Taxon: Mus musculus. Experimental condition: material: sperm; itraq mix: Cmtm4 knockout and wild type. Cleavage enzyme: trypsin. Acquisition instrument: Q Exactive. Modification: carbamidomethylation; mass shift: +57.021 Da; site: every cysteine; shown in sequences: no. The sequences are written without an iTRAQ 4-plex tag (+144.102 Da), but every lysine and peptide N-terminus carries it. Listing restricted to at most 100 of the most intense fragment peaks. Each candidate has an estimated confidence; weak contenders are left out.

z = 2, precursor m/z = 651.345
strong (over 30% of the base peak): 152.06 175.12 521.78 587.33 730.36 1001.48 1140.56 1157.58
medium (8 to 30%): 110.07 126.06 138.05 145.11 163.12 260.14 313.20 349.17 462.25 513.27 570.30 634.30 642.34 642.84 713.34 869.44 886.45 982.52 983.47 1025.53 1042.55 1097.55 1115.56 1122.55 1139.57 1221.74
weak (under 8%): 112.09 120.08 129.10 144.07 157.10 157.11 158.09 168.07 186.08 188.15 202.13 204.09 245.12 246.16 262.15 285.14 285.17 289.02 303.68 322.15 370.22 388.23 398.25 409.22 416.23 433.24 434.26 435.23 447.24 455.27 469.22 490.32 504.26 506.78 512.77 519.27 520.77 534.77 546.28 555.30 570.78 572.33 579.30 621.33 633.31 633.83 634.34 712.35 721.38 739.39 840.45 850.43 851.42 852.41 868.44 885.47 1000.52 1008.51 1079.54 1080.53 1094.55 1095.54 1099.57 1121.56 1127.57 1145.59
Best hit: N[Deamidated]GVRPSHFSR (prob. 0.99)
Modified residues: deamidation on N1 | Calculated mass: 1300.6758 Da | Bonds covered: 8 of 9 | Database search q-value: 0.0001 | Protein: Small ribosomal subunit protein eS19 (Rps19, Q9CZX8) | Taxon: Mus musculus | Precursor neutral mass: 1300.675 Da
Fragment annotation: 110.07 is imm H; 112.09 is imm R-NH3; 120.08 is imm F; 145.11 is cleaved tag; 157.11 is y1-H2O; 158.09 is y1-NH3; 175.12 is y1; 245.12 is y2-NH3; 260.14 is b1; 262.15 is y2; 313.20 is int GVR; 322.15 is int PSH; 388.23 is a3; 409.22 is y3; 416.23 is b3; 435.23 is y7-NH3^2; 447.24 is b7^2; 469.22 is int PSHF; 512.77 is y9-H2O^2; 513.27 is y9-NH3^2; 520.77 is b8^2; 521.78 is y9^2; 546.28 is y4; 555.30 is b4-NH3; 572.33 is b4; 633.31 is y5; 642.34 is p-H2O^2; 642.84 is p-NH3^2; 712.35 is y6-H2O; 713.34 is y6-NH3; 730.36 is y6; 739.39 is b6-NH3; 869.44 is y7-NH3; 1025.53 is y9-NH3; 1042.55 is y9; 1127.57 is b9